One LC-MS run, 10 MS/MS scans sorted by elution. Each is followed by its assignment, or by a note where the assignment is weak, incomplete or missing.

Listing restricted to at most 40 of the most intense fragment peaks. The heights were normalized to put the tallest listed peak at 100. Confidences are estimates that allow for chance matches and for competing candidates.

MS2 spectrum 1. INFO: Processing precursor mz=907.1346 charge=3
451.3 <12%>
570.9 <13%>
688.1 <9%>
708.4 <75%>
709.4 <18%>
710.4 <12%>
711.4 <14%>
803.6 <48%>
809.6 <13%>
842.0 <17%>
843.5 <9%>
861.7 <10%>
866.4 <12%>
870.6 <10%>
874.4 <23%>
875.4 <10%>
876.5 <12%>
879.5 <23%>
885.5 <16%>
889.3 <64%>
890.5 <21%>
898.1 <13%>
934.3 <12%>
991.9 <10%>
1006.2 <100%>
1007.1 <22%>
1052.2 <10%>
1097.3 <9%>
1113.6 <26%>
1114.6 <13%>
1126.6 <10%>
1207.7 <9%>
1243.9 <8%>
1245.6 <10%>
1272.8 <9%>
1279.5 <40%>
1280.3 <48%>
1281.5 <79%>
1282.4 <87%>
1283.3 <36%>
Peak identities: 451.3 = y1 +K(+304.21), 708.4 = y3 +PC(+57.02), 570.9 = y4^2 +K(+304.21), 688.1 = y6^2 +SF, 803.6 = y8^2 +AC(+57.02), 885.5 = b4, 1113.6 = b6 +LD, 1006.2 = b11^2, 709.4 = y3 M+1, 1114.6 = b6 M+1
Peptide: (+304.21)-YC(+57.02)QELDAC(+57.02)SFK(+304.21)PC(+57.02)K(+304.21) as its M+1 isotope - 90%
Chemical formula: C100[13C]21H191N23[15N]6O34S3; Bonds covered: 6 of 13; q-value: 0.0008

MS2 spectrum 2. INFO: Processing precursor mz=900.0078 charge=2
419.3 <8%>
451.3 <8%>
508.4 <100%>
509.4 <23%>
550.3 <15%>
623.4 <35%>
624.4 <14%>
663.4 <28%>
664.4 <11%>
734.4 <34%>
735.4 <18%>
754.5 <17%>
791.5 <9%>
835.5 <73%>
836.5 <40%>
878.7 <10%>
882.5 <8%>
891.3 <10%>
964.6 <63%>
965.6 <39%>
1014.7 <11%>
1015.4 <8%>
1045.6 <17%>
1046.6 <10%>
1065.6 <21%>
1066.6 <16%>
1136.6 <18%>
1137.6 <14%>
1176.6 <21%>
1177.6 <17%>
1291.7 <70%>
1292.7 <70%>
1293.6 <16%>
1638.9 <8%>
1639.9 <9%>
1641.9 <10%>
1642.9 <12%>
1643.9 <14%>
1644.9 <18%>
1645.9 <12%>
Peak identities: 451.3 = y1 +K(+304.21), 508.4 = y2 +G, 623.4 = y3 +N(+0.98), 754.5 = y4 +M, 964.6 = y6 +PI, 1065.6 = y7 +T, 1136.6 = y8 +A, 419.3 = b1 +(+304.21)-N, 550.3 = b2 +M, 663.4 = b3 +L, 734.4 = b4 +A, 835.5 = b5 +T, 1045.6 = b7 +PI, 1176.6 = b8 +M, 1291.7 = b9 +N(+0.98), 891.3 = precursor-H2O^2, 509.4 = y2 M+1, 624.4 = y3 M+1, 664.4 = b3 M+1, 735.4 = b4 M+1, 836.5 = b5 M+1, 965.6 = y6 M+1, 1046.6 = b7 M+1, 1066.6 = y7 M+1, 1137.6 = y8 M+1, 1177.6 = b8 M+1, 1292.7 = b9 M+1
Peptide: (+304.21)-NMLATPIMN(+0.98)GK(+304.21) - 99%
Chemical formula: C66[13C]14H137N15[15N]4O22S2; Bonds covered: 9 of 10; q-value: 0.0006

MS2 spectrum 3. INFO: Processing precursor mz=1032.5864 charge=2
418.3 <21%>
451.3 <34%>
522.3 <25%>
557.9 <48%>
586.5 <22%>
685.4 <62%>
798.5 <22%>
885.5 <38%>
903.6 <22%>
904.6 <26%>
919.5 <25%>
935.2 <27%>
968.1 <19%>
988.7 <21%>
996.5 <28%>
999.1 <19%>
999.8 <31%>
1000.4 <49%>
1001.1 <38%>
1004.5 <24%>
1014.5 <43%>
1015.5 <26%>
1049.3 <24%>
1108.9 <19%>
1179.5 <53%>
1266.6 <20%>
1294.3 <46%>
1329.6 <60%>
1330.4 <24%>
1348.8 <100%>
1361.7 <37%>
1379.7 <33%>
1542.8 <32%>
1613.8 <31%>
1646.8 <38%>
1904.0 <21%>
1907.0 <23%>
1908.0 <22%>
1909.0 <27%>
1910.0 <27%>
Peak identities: 451.3 = y1 +K(+304.21), 522.3 = y2 +A, 685.4 = y3 +Y, 798.5 = y4 +I, 885.5 = y5 +S, 1014.5 = y6 +Q(+0.98), 1646.8 = y11, 418.3 = b1 +(+304.21)-I, 903.6 = b5, 1179.5 = b7 +FQ(+0.98), 1266.6 = b8 +S, 1379.7 = b9 +I, 1542.8 = b10 +Y, 1613.8 = b11 +A, 996.5 = y6-H2O, 1361.7 = b9-H2O, 1015.5 = y6 M+1
Peptide: (+304.21)-ITQQQFQ(+0.98)SIYAK(+304.21) - 85%; or (+304.21)-ITQ(+0.98)QQFQSIYAK(+304.21) - 5%
Too few site-determining ions to place the modification firmly.
Chemical formula: C82[13C]14H152N18[15N]4O27; Bonds covered: 8 of 11; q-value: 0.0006

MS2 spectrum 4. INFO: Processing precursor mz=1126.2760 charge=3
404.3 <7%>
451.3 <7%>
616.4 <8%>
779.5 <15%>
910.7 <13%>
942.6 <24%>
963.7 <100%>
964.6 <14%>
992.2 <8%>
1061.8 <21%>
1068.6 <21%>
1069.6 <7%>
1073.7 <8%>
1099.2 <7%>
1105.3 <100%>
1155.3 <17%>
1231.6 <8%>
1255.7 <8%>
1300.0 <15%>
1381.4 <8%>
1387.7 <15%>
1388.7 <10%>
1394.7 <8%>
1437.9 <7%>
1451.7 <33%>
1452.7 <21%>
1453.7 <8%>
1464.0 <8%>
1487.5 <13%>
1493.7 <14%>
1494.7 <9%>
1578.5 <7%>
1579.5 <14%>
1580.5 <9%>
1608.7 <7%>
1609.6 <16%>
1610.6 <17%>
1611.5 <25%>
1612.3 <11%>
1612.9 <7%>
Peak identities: 451.3 = y1 +K(+304.21), 1255.7 = y8, 1451.7 = y10 +PV, 942.6 = y11^2 +K(+304.21), 992.2 = y12^2 +V, 1073.7 = y13^2 +Y, 1155.3 = y14^2 +Y, 1381.4 = y18^2, 1437.9 = y19^2 +L, 1487.5 = y20^2 +V, 404.3 = b1 +(+304.21)-V, 616.4 = b3 +VL, 1068.6 = b7, 1231.6 = b8 +Y, 1394.7 = b9 +Y, 1493.7 = b10 +V, 963.7 = b11^2 +K(+304.21), 1061.8 = b13^2 +PV, 1464.0 = b20^2, 779.5 = y4 or b4, 1300.0 = y17^2 or b17^2, 1069.6 = b7 M+1, 1452.7 = y10 M+1, 1494.7 = b10 M+1
Peptide: (+304.21)-VVLYSSDYYVK(+304.21)PVAM(+15.99)EEAQEK(+304.21) - 98%
Chemical formula: C135[13C]21H245N27[15N]6O46S; Bonds covered: 10 of 20; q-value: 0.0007

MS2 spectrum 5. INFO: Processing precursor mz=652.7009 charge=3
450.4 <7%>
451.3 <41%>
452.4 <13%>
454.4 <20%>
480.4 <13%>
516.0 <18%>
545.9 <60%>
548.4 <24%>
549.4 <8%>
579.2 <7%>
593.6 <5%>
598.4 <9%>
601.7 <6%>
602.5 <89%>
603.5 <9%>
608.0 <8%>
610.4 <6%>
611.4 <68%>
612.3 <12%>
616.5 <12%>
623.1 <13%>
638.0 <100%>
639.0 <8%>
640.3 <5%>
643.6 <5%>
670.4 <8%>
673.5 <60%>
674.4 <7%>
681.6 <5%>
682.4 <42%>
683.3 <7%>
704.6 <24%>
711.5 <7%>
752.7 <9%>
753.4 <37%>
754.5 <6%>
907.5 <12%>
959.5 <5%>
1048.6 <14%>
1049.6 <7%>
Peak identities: 451.3 = y1 +K(+304.21), 611.4 = y2 +C(+57.02), 682.4 = y3 +A, 753.4 = y4 +A, 670.4 = y9^2, 959.5 = b7, 480.4 = b7^2, 545.9 = b8^2 +M, 602.5 = b9^2 +L, 638.0 = b10^2 +A, 673.5 = b11^2 +A, 452.4 = y1 M+1, 612.3 = y2 M+1, 683.3 = y3 M+1, 754.5 = y4 M+1
Peptide: (+304.21)-IAGADINMLAAC(+57.02)K(+304.21) - 99%
Chemical formula: C72[13C]14H148N18[15N]4O24S2; Bonds covered: 7 of 12; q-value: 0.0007

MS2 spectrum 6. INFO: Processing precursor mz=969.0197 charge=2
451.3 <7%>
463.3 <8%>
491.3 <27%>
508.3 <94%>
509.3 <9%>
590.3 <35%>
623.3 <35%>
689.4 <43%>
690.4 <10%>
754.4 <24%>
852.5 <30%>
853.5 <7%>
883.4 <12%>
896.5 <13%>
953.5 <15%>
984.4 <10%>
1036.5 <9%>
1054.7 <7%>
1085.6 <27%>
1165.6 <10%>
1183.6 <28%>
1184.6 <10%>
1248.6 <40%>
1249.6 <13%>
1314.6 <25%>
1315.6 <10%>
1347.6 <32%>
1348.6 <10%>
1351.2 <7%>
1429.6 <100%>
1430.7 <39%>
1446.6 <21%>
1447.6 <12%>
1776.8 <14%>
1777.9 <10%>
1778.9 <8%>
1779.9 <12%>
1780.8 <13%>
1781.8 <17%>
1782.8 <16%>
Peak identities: 451.3 = y1 +K(+304.21), 508.3 = y2 +G, 623.3 = y3 +N(+0.98), 754.4 = y4 +M, 883.4 = y5 +E, 984.4 = y6 +T, 1085.6 = y7 +T, 1248.6 = y8 +Y, 1347.6 = y9 +V, 1446.6 = y10 +V, 491.3 = b1 +(+304.21)-W, 590.3 = b2 +V, 689.4 = b3 +V, 852.5 = b4 +Y, 953.5 = b5 +T, 1054.7 = b6 +T, 1183.6 = b7 +E, 1314.6 = b8 +M, 1429.6 = b9 +N(+0.98), 1036.5 = b6-H2O, 1165.6 = b7-H2O, 463.3 = a1, 509.3 = y2 M+1, 690.4 = b3 M+1, 853.5 = b4 M+1, 1184.6 = b7 M+1, 1249.6 = y8 M+1, 1315.6 = b8 M+1, 1348.6 = y9 M+1, 1430.7 = b9 M+1, 1447.6 = y10 M+1
Peptide: (+304.21)-WVVYTTEMN(+0.98)GK(+304.21) - 99%
Chemical formula: C76[13C]14H139N15[15N]4O25S; Bonds covered: 10 of 10; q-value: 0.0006

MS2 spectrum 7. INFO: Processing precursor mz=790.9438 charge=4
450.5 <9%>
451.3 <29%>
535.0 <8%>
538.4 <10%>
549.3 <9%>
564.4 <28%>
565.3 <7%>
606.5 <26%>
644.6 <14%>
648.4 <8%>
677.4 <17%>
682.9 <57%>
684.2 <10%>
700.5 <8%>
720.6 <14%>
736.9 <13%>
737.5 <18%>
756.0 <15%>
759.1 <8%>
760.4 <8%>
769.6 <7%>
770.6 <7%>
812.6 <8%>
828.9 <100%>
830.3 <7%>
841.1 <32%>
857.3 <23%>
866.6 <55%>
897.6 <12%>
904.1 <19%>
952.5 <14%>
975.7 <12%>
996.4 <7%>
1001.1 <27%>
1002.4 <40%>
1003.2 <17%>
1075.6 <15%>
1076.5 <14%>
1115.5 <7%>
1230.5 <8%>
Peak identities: 451.3 = y1 +K(+304.21), 564.4 = y2 +I, 677.4 = y3 +I, 952.5 = y5 +C(+57.02)D, 1115.5 = y6 +Y, 1230.5 = y7 +D, 769.6 = y10^2 +GLH, 975.7 = y14^2, 606.5 = b5^2, 720.6 = b7^2 +VE, 756.0 = b8^2 +A, 812.6 = b9^2 +L, 841.1 = b10^2 +G, 897.6 = b11^2 +L, 644.6 = b12^3 +H, 682.9 = b13^3 +D, 828.9 = b16^3 +YC(+57.02)D, 866.6 = b17^3 +I, 760.4 = y10-H2O^2, 565.3 = y2 M+1
Peptide: (+304.21)-YK(+304.21)PVDVEALGLHDYC(+57.02)DIIK(+304.21) - 99%
Chemical formula: C126[13C]21H233N27[15N]6O40S; Bonds covered: 12 of 18; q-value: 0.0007

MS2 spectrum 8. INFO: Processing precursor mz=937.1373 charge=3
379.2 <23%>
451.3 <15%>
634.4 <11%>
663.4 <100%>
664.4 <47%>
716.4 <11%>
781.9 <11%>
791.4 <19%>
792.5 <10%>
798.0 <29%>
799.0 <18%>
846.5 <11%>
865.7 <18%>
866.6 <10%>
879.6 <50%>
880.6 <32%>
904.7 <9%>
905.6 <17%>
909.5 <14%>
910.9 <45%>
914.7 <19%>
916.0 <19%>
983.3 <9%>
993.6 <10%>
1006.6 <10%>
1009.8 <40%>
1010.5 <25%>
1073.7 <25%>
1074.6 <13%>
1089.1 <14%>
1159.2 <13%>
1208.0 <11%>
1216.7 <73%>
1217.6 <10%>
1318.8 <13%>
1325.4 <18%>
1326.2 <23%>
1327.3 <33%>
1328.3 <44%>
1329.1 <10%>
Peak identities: 451.3 = y1 +K(+304.21), 663.4 = y3 +PD, 791.4 = y4 +Q, 716.4 = b4, 879.6 = b13^2, 1009.8 = b15^2 +LF, 1159.2 = y17-H2O^2, 905.6 = a6, 664.4 = y3 M+1, 792.5 = y4 M+1
Peptide: (+304.21)-GILQGC(+57.02)N(+0.98)QMC(+57.02)AGYLFQPDK(+304.21) - 30%; or (+304.21)-GILQGC(+57.02)NQMC(+57.02)AGYLFQ(+0.98)PDK(+304.21) - 15%; or (+304.21)-GILQGC(+57.02)NQ(+0.98)MC(+57.02)AGYLFQPDK(+304.21) - 10%
Too few site-determining ions to place the modification firmly.

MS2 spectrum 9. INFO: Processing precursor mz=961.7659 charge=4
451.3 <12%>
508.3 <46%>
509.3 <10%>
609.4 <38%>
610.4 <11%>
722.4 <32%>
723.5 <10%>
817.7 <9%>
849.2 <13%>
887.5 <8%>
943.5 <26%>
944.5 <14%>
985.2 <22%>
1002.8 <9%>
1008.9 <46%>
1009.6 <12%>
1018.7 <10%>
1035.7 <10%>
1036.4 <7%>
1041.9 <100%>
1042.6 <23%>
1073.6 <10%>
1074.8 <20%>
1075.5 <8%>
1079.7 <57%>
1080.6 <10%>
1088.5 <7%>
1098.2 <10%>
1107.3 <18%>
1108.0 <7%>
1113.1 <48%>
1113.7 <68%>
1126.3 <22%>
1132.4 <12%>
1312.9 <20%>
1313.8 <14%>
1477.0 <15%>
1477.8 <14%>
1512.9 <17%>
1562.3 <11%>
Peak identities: 451.3 = y1 +K(+304.21), 508.3 = y2 +G, 609.4 = y3 +T, 722.4 = y4 +L, 849.2 = y14^2, 943.5 = b5, 817.7 = b11^2, 1074.8 = b16^2, 1312.9 = b20^2, 1477.0 = b24^2, 1562.3 = b26^2 +AV, 1088.5 = y9-NH3, 887.5 = b13-H2O^2, 509.3 = y2 M+1, 610.4 = y3 M+1, 723.5 = y4 M+1, 944.5 = b5 M+1
Peptide: (+304.21)-SIYFQPPSFYVSAQDLPHIEN(+0.98)GGVAVLTGK(+304.21) - 75%; or (+304.21)-SIYFQ(+0.98)PPSFYVSAQDLPHIENGGVAVLTGK(+304.21) - 5%
Too few site-determining ions to place the modification firmly.

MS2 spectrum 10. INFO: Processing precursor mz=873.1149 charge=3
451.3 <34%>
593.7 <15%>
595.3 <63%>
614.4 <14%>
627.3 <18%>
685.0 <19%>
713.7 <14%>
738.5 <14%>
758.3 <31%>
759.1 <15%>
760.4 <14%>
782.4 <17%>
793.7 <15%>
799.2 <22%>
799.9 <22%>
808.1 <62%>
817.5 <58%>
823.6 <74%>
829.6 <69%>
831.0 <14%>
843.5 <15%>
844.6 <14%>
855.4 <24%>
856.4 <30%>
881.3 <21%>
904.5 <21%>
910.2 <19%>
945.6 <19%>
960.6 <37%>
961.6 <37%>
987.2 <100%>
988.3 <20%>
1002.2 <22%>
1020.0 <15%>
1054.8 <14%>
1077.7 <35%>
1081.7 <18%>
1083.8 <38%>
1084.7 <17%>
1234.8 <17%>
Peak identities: 627.3 = y5, 856.4 = y8 +GTA, 904.5 = b7, 961.6 = b8 +G, 758.3 = b14^2, 808.1 = b15^2 +V, 881.3 = b16^2 +F, 910.2 = b17^2 +G, 960.6 = b18^2 +T, 1077.7 = b20^2 +AY, 685.0 = b13-H2O^2, 987.2 = b19-H2O^2, 1234.8 = b23-H2O^2
Peptide: (+304.21)-LGFGGPAGPGASLEVFGTAYC(+57.02)TAL - 60%

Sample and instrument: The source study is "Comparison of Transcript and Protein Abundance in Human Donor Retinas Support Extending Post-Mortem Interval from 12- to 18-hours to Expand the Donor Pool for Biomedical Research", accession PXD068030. The sample was taken from Homo sapiens. The sample: material: retina (macular punch inferior to fovea); mixed in multiplex: post-mortem interval 12 h and 18 h, 7 donors; fraction: high pH fraction 31% acetonitrile. The protease used was trypsin. Note that the data were acquired on Orbitrap Eclipse with CID fragmentation. Fragments were measured at unit resolution, so match them within 0.5 m/z.